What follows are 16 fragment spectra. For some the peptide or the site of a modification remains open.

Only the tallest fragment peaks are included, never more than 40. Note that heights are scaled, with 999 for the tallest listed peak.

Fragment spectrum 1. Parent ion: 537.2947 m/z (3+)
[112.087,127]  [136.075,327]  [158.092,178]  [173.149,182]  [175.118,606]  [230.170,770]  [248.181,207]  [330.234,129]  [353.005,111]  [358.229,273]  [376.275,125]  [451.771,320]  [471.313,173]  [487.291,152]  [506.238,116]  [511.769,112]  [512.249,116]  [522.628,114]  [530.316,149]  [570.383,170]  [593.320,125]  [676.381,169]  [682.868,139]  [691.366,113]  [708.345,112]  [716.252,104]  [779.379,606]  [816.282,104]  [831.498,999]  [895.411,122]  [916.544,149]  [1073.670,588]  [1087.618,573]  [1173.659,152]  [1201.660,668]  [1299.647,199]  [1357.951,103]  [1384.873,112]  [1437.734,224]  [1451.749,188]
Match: (tmt)-K(tmt)EDAANNYAR, probability 99%
Assignments:
mz,ion
831.498,b3
230.170,tag ion
1201.660,b7
175.118,y1
779.379,y7
1087.618,b6
136.075,Imm-Y
451.771,b4(2+)
158.092,y1-NH3
1173.659,a7
487.291,b5(2+)
682.868,b8(2+)
112.087,Imm-R-NH3
506.238,y4-NH3
708.345,y6

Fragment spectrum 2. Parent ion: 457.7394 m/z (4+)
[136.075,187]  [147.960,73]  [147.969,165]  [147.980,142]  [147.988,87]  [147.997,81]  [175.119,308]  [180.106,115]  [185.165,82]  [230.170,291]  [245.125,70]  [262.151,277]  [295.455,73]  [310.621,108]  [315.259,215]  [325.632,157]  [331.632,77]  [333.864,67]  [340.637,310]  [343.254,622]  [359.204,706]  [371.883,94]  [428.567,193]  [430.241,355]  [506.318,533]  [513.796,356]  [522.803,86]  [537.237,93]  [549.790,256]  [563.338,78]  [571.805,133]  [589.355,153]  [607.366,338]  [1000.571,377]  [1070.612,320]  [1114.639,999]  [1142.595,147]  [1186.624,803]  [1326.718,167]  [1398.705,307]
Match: (tmt)-LYTLVLTDPDAPSR and a calcium ion in place of two protons (+37.947 Da), position not fixed by the fragments, probability 90%
Assignments:
mz,ion
1186.624,b8
359.204,y3
343.254,b1
506.318,b2
430.241,y4
607.366,b3
175.119,y1
1398.705,b10
230.170,tag ion
262.151,y2
315.259,a1
136.075,Imm-Y
589.355,b3-H2O
180.106,y3(2+)
245.125,y2-NH3

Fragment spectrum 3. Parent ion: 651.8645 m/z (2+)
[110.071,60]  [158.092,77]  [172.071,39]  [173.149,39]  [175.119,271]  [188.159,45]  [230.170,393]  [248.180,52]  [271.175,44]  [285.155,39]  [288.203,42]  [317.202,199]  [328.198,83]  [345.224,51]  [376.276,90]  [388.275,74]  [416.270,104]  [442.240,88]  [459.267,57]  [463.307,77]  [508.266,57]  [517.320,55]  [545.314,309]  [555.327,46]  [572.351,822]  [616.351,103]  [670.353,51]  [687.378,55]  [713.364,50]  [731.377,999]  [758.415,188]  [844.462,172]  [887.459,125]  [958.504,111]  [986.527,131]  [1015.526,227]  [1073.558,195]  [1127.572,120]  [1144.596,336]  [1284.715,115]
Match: (tmt)-SVEADINGLR, probability 99%
Assignments:
mz,ion
731.377,b5
572.351,y5
230.170,tag ion
545.314,b3
175.119,y1
1015.526,b8
317.202,b1
758.415,y7
844.462,b6
986.527,y9
887.459,y8
958.504,b7
416.270,b2
616.351,b4
442.240,y4-NH3
328.198,y3-NH3
158.092,y1-NH3
388.275,a2
459.267,y4
517.320,a3
687.378,y6
670.353,y6-NH3
345.224,y3
713.364,b5-H2O
555.327,y5-NH3
271.175,y2-NH3
288.203,y2
285.155,int. ING
172.071,int. NG

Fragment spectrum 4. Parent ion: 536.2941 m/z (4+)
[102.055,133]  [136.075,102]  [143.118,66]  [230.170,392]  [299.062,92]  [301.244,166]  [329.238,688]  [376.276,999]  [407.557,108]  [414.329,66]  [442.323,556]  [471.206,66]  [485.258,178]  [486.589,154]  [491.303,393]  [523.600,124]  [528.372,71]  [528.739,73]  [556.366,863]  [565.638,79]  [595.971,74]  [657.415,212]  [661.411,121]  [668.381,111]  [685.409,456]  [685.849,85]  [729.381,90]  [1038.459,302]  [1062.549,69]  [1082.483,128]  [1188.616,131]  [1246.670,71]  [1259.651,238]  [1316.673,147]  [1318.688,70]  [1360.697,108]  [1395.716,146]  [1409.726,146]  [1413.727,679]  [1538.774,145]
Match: no confident match

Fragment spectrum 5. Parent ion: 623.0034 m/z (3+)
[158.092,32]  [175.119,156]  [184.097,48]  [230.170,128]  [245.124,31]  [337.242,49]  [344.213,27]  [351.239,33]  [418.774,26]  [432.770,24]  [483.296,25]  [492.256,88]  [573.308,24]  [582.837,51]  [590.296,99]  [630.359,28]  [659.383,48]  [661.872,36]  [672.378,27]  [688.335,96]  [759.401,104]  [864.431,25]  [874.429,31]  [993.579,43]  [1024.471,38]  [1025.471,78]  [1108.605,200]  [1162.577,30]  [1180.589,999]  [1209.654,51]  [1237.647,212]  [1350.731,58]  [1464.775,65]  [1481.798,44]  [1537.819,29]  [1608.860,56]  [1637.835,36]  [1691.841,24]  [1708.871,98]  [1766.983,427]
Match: (tmt)-NK(tmt)YEDEINK(succ)R, probability 90%
Assignments:
mz,ion
1237.647,b6
1108.605,b5
175.119,y1
230.170,tag ion
759.401,y5
1464.775,b8
1350.731,b7
1209.654,a6
993.579,b4
351.239,b2(2+)
158.092,y1-NH3
874.429,y6
630.359,y4
344.213,b1
432.770,b3(2+)

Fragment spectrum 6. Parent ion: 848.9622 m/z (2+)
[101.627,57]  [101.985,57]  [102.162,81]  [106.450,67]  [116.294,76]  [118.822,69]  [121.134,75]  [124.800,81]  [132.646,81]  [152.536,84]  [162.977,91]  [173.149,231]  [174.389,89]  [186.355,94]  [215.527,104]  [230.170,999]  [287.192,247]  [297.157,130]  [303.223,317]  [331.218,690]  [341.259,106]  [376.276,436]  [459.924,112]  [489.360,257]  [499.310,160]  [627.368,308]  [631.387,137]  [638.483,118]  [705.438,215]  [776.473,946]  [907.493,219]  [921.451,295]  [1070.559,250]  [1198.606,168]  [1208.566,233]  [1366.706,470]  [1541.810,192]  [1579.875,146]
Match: no peptide assigned

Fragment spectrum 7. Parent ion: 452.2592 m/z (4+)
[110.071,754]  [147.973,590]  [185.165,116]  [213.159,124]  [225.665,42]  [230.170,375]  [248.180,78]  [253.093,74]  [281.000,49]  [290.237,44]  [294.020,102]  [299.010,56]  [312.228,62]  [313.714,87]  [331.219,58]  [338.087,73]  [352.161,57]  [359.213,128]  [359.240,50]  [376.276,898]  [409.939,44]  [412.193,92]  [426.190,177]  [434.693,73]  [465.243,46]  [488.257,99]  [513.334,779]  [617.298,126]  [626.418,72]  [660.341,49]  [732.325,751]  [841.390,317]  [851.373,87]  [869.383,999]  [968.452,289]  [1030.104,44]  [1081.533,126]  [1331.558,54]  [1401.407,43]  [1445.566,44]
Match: (tmt)-EEEDHVLVLHK(tmt), probability 99%
Assignments:
mz,ion
869.383,b5
376.276,y1
513.334,y2
110.071,Imm-H
732.325,b4
230.170,tag ion
841.390,a5
968.452,b6
426.190,b5-H2O(2+)
359.213,b1
1081.533,b7
617.298,b3
213.159,int. VL
185.165,int. VL-CO
488.257,b2
313.714,y3(2+)
851.373,b5-H2O
253.093,int. DH
626.418,y3
312.228,int. VLV
331.219,a1
352.161,int. DHV
465.243,int. DHVL

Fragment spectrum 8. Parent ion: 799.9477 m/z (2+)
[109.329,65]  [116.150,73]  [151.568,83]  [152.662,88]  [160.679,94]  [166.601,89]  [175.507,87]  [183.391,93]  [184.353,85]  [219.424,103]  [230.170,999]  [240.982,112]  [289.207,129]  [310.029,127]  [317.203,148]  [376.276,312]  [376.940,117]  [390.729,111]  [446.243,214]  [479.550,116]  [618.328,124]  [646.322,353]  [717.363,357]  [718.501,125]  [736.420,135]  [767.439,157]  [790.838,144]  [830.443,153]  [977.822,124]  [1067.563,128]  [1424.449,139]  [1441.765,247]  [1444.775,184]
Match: (tmt)-SEAEALYQTK(tmt) at M+1, probability 99%
Assignments:
mz,ion
230.170,tag ion
717.363,b5
646.322,b4
376.276,y1
446.243,b2
830.443,b6
317.203,b1
289.207,a1
618.328,a4

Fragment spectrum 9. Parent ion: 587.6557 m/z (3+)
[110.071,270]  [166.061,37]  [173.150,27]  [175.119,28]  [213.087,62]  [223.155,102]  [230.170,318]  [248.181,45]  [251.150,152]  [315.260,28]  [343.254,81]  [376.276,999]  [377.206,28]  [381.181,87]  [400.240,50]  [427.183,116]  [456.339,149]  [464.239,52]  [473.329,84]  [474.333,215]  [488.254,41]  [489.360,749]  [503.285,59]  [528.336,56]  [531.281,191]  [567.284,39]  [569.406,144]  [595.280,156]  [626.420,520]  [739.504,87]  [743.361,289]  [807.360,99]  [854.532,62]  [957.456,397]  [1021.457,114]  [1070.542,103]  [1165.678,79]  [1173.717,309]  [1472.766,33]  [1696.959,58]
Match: (tmt)-M(ox)SMPDVDLHLK(tmt) at M+1, probability 99%
Assignments:
mz,ion
376.276,y1
489.360,y2
626.420,y3
957.456,b7-CH4SO
230.170,tag ion
743.361,b5-CH4SO
110.071,Imm-H
531.281,b3-CH4SO
595.280,b3
251.150,int. LH
427.183,int. PDVD
1021.457,b7
1070.542,b8-CH4SO
223.155,int. LH-CO
807.360,b5
739.504,y4
1165.678,y8
854.532,y5
213.087,int. PD
464.239,b2
400.240,b2-CH4SO
567.284,a3
377.206,b1

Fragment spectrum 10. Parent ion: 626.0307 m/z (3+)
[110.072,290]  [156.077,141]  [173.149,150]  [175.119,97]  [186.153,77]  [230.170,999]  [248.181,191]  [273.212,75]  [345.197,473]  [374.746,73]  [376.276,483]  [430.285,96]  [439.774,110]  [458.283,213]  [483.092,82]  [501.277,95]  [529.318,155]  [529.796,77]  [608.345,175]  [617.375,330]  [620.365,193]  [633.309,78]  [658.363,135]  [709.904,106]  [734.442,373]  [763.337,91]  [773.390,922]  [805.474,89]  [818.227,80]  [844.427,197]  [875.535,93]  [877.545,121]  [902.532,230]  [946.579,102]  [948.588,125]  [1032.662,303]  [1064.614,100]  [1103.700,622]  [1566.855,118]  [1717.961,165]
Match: (tmt)-DLAEDAPW(ox)K(tmt)K(tmt), probability 45%; or (tmt)-DLAEDAP(ox)WK(tmt)K(tmt), probability 30%; or other, probability 25%
The peaks do not settle the modification site.
Assignments (first sequence):
mz,ion
230.170,tag ion
773.390,b5
1103.700,y5
376.276,y1
345.197,b1
1032.662,y4
458.283,b2
844.427,b6
529.318,b3
658.363,b4
709.904,y8(2+)
430.285,a2

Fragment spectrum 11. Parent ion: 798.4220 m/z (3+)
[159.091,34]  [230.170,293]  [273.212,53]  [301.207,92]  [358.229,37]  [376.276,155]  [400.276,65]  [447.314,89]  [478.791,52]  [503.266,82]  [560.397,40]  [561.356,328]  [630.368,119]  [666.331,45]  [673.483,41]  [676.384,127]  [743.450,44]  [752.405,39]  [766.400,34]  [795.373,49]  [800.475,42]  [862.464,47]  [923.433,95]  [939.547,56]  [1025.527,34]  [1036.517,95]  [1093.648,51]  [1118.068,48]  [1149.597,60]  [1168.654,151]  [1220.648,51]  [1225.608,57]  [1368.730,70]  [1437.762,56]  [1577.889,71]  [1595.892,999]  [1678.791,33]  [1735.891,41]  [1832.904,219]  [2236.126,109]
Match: (tmt)-AVTELGRPDAEYWN(deam)GQK(tmt), probability 99%
Assignments:
mz,ion
561.356,y3
230.170,tag ion
1832.904,b14
376.276,y1
1168.654,b9
676.384,y4
630.368,b4
301.207,b1
1368.730,b11
400.276,b2
1225.608,y8
939.547,b7-NH3
273.212,a1
478.791,b7(2+)
862.464,y5
743.450,b5
800.475,b6
766.400,b12(2+)
159.091,Imm-W
1025.527,y6

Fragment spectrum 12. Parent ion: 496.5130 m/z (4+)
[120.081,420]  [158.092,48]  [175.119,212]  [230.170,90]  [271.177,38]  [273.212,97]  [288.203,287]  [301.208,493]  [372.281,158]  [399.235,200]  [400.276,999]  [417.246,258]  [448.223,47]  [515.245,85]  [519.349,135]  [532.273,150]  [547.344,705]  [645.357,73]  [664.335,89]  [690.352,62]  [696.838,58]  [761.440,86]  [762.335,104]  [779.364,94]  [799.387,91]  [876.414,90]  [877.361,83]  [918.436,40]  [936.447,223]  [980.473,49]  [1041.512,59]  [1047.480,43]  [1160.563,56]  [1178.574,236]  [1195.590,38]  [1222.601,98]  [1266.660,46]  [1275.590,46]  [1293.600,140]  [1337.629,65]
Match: (tmt)-AVFVDLEPTVIDEIR, carrying a calcium ion in place of two protons (+37.947 Da) at an undetermined site, probability 90%
Assignments:
mz,ion
400.276,b2
547.344,b3
301.208,b1
120.081,Imm-F
288.203,y2
417.246,y3
175.119,y1
399.235,y3-H2O
372.281,a2
532.273,y4
519.349,a3
1222.601,y10
273.212,a1
230.170,tag ion
761.440,b5
515.245,y4-NH3
645.357,y5
1337.629,y11
1041.512,b7
158.092,y1-NH3
271.177,y2-NH3

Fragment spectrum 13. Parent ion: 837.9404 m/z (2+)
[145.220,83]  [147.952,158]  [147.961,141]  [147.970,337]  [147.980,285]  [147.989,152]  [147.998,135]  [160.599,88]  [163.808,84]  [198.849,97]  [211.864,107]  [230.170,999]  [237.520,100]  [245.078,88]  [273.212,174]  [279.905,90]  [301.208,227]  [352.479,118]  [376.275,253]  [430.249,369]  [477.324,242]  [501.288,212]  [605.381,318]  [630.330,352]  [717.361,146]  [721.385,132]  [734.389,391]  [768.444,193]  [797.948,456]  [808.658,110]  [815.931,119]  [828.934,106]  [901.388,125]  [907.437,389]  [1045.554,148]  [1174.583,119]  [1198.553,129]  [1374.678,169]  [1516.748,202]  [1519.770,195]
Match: (tmt)-AEAESW(kyn)YQTK(tmt), probability 90%
Assignments:
mz,ion
230.170,tag ion
907.437,b6
430.249,b2
630.330,b4
605.381,y3
376.275,y1
477.324,y2
301.208,b1
501.288,b3
768.444,y4
273.212,a1
1374.678,y9
1045.554,y6
717.361,b5
1198.553,b8
1174.583,y7
828.934,precursor-H2O(2+)

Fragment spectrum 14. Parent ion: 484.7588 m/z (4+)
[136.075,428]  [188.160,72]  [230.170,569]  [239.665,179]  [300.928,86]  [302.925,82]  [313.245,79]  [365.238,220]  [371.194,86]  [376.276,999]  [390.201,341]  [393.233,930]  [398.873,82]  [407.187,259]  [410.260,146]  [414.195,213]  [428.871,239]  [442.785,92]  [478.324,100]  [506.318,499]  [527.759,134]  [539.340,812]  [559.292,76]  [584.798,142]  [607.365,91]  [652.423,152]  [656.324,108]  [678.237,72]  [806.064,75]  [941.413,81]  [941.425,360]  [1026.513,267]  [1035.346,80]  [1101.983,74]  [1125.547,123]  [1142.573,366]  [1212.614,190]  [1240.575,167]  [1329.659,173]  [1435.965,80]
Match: (tmt)-YITPDQLADLYK(tmt) and a calcium ion in place of two protons (+37.947 Da), position not fixed by the fragments, probability 90%
Assignments:
mz,ion
376.276,y1
393.233,b1
539.340,y2
230.170,tag ion
506.318,b2
136.075,Imm-Y
365.238,a1
1329.659,y9
652.423,y3
656.324,y9-H2O(2+)
478.324,a2
607.365,b3
559.292,y7(2+)
678.237,int. PDQLAD(ca)

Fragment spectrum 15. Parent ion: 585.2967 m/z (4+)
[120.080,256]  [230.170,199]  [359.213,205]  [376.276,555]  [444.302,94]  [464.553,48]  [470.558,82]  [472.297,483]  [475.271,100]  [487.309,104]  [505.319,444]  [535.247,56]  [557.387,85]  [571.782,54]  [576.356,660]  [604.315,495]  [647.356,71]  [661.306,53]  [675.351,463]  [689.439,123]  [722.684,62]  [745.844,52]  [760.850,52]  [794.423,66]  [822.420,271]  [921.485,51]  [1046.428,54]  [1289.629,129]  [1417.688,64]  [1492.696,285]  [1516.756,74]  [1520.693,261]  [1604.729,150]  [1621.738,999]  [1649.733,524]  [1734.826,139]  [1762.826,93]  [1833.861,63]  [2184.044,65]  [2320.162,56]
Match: (tmt)-STGEAFVQFASQEIAEK(tmt) with a calcium ion in place of two protons (+37.947 Da) (unlocalised), probability 90%
Assignments:
mz,ion
1621.738,a13
576.356,y3
376.276,y1
1649.733,b13
604.315,b4
675.351,b5
505.319,y2
822.420,b6
120.080,Imm-F
230.170,tag ion
1734.826,a14
1289.629,y9
689.439,y4
487.309,y2-H2O
475.271,b3
1762.826,b14
1516.756,y11
647.356,a5
794.423,a6
1417.688,y10
1833.861,b15
571.782,y8(2+)
921.485,b7

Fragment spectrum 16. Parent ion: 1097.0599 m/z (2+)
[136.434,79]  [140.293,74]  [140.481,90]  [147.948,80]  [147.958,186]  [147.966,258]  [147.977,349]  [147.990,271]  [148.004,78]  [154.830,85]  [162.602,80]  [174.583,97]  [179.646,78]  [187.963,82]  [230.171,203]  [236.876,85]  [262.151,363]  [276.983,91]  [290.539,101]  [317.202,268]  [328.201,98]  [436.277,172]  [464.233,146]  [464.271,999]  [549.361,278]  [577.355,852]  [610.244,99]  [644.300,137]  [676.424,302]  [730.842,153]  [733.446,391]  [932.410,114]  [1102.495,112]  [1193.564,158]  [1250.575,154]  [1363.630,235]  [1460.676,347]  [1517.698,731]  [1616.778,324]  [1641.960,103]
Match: (tmt)-SFIVGPP(ox)GPP(ox)GPQGPP(ox)GDSR, probability 60%; or other, probability 40%
Assignments:
mz,ion
464.271,b2
577.355,b3
1517.698,y16
733.446,b5
262.151,y2
1460.676,y15
1616.778,y17
676.424,b4
549.361,a3
317.202,b1
1363.630,y14
230.171,tag ion
436.277,a2
1193.564,y12
1250.575,y13
730.842,y15(2+)
644.300,y6

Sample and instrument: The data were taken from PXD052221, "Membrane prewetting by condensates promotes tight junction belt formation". Organism(s): Canis lupus familiaris. The protein sample was treated with trypsin for digestion. Instrument used: Orbitrap Fusion Lumos.